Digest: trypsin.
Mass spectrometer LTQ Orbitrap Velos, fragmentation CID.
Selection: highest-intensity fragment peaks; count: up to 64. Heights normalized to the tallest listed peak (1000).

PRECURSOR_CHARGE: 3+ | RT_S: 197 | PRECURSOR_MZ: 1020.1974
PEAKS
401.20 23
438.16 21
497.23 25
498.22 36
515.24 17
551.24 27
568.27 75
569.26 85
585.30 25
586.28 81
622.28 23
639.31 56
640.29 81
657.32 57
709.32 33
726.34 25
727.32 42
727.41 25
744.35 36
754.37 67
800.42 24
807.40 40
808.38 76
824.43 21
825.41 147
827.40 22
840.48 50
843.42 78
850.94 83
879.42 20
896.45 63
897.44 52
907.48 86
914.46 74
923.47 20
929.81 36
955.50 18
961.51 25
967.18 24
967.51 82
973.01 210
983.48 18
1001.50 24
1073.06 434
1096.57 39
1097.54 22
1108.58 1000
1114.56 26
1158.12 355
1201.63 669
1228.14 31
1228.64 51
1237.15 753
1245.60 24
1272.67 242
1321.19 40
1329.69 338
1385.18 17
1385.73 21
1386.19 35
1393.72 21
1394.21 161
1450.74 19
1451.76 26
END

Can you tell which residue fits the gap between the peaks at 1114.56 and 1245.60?
The gap amounts to 131.04; the matching residue is methionine (M) at residue mass 131.04.

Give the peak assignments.
b4 = 401.20 | b5-18 = 497.23 | b5-17 = 498.22 | b5 = 515.24 | b6-18 = 568.27 | b6-17 = 569.26 | b6 = 586.28 | b7-18 = 639.31 | b7-17 = 640.29 | b7 = 657.32 | b8-18 = 726.34 | b8-17 = 727.32 | b8 = 744.35 | y14^2 = 800.42 | b9-18 = 825.41 | y7 = 840.48 | b9 = 843.42 | y15^2 = 850.94 | b10-18 = 896.45 | b10-17 = 897.44 | y16^2 = 907.48 | b10 = 914.46 | y26^3 = 929.81 | y8 = 955.50 | y27^3 = 967.51 | y17^2 = 973.01 | b11-18 = 983.48 | b11 = 1001.50 | y19^2 = 1073.06 | b12-18 = 1096.57 | b12-17 = 1097.54 | y20^2 = 1108.58 | b12 = 1114.56 | y21^2 = 1158.12 | y22^2 = 1201.63 | y23-18^2 = 1228.14 | y23-17^2 = 1228.64 | y23^2 = 1237.15 | b13 = 1245.60 | y24^2 = 1272.67 | y25-17^2 = 1321.19 | y25^2 = 1329.69 | y26-18^2 = 1385.18 | y26^2 = 1394.21 | y27^2 = 1450.74

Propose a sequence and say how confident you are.
SALQ[+0.9840]NAASVASLMLTTEVMIADIPEKEPK (prob. 95%)